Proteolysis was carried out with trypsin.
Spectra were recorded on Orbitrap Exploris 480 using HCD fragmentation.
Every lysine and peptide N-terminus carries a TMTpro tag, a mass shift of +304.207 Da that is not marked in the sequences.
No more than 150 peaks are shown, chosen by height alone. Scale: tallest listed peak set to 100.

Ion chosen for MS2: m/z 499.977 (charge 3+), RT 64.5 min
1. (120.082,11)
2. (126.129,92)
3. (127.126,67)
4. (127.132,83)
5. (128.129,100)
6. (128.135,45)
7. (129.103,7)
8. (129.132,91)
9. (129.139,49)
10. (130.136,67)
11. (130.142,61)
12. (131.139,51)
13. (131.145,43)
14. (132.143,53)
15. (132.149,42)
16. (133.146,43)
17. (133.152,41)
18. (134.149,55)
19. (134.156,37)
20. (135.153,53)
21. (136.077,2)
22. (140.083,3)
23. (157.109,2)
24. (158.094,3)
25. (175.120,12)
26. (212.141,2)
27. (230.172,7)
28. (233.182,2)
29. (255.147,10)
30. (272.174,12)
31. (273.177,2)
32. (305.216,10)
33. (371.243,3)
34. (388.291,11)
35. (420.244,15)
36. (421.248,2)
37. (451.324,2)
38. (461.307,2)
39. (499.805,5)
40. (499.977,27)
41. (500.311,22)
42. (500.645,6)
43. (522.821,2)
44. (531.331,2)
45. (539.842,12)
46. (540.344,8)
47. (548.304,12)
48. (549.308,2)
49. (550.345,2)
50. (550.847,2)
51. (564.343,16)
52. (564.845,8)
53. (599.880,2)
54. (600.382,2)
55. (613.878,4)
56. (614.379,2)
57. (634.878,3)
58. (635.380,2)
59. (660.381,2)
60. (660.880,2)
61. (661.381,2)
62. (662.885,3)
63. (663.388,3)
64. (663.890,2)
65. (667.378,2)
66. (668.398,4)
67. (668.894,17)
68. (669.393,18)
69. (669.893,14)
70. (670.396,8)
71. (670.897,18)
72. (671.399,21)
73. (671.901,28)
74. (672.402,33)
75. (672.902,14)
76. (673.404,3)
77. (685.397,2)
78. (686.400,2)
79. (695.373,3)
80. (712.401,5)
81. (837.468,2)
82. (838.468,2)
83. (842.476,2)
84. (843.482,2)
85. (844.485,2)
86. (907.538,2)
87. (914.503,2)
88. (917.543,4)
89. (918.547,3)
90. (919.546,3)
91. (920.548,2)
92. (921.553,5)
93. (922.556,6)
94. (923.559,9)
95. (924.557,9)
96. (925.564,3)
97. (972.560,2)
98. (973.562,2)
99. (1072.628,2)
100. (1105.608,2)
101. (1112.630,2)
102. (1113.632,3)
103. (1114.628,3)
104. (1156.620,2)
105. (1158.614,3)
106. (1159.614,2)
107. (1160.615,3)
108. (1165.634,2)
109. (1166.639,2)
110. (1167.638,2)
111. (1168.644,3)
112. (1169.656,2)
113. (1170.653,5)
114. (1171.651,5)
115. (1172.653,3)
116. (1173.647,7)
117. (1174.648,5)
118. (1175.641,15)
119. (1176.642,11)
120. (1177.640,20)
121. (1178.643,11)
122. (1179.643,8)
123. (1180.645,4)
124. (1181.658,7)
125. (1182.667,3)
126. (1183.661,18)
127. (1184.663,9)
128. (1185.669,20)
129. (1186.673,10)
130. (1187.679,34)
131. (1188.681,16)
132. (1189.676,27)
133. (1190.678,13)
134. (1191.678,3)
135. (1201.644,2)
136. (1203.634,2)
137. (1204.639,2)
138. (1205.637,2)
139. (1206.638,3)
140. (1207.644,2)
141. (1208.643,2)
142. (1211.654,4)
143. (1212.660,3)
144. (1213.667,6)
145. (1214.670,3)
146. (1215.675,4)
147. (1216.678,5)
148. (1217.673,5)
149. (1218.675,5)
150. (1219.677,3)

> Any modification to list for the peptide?
None.

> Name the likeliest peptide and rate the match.
1. DQFKVPR, probability 99%

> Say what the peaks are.
imm. F	120.082
tag reporter	126.129
tag reporter	127.126
tag reporter	127.132
tag reporter	128.129
tag reporter	128.135
tag reporter	129.132
tag reporter	129.139
tag reporter	130.136
tag reporter	130.142
tag reporter	131.139
tag reporter	131.145
tag reporter	132.143
tag reporter	132.149
tag reporter	133.146
tag reporter	133.152
tag reporter	134.149
tag reporter	134.156
tag reporter	135.153
y(1)-H2O	157.109
y(1)-NH3	158.094
y(1)	175.120
y(2)-NH3	255.147
y(2)	272.174
y(2) iso1	273.177
whole tag	305.216
y(3)	371.243
b(1)	420.244
b(1) iso1	421.248
precursor^3	499.977
precursor^3 iso1	500.311
precursor^3 iso2	500.645
y(6)-NH3^2	531.331
y(6)^2	539.842
y(6)^2 iso1	540.344
b(2)	548.304
b(2) iso1	549.308
b(4)^2	564.343
b(4)^2 iso1	564.845
b(5)^2	613.878
b(5)^2 iso1	614.379
a(3)	667.378
b(3)	695.373

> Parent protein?
Hydroxyacylglutathione hydrolase, mitochondrial (Hagh, Q99KB8), residues 302 to 308 (other genes whose proteins hold it: 1).

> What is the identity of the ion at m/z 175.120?
For m/z 175.120, the assignment is y(1): the last residue (R), charge 1+.